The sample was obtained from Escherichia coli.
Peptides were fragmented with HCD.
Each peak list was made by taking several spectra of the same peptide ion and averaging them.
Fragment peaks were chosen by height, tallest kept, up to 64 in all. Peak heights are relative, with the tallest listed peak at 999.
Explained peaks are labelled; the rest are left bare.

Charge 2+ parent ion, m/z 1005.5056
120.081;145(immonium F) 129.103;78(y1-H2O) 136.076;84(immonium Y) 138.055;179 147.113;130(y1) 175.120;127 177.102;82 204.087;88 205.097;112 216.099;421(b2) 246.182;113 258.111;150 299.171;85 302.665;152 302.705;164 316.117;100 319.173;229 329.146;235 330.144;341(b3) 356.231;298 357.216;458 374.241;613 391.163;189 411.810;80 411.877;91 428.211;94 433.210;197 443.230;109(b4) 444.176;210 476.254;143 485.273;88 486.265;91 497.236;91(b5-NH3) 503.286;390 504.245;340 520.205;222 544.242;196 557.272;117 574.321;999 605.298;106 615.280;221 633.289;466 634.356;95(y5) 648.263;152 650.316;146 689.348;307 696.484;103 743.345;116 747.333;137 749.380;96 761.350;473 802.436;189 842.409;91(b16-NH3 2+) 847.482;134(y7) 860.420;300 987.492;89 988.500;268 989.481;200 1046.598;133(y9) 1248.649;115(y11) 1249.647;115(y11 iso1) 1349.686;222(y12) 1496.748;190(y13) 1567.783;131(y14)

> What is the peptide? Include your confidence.
SQNLAFTSDQAGRPQVYK
Confidence: 98%

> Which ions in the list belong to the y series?
y1, y5, y7, y9, y11, y12, y13 and y14.